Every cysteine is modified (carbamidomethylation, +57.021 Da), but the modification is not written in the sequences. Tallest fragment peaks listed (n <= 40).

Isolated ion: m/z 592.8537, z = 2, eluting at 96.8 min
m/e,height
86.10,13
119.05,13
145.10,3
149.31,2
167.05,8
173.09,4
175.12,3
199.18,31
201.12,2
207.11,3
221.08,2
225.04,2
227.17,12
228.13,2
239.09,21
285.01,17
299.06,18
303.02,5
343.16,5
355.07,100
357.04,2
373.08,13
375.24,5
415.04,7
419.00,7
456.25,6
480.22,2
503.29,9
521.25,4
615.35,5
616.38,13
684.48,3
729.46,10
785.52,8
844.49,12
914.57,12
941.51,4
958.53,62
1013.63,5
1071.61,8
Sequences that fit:
* IINDLLQSLR, almost certain
Modified residues: none | Elemental formula: C52H93N15O16 | Theoretical neutral mass: 1183.6925 Da | Share of listed intensity explained: 42% | Backbone bonds with an ion: 8 of 9 | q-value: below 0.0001 | Protein: Far upstream element-binding protein 2 (KHSRP, Q92945) | Residues: 385-394 | Species: Homo sapiens | Neutral mass: 1183.693 Da
Marked peaks:
86.10 → imm L/I
175.12 → y1
199.18 → a2
201.12 → int SL
227.17 → b2
228.13 → int IN
343.16 → int IND
375.24 → y3
456.25 → b4
503.29 → y4
616.38 → y5
729.46 → y6
844.49 → y7
941.51 → y8-NH3
958.53 → y8
1071.61 → y9
Likely also present: TAVETAVLLLR, charge 2, m/z 593.36; its peaks: b2 173.09, y6 684.48, y7 785.52, y8 914.57, y9 1013.63

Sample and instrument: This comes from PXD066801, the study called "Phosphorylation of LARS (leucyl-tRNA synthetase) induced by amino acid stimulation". Sample: Homo sapiens. Recorded for this sample: strain: HEK293T; material: cells; genotype: overexpression of FLAG-tagged LARS; extract: anti-FLAG affinity purification, in-gel digest of LARS band. Protease used: trypsin. MS/MS acquired on Orbitrap Eclipse.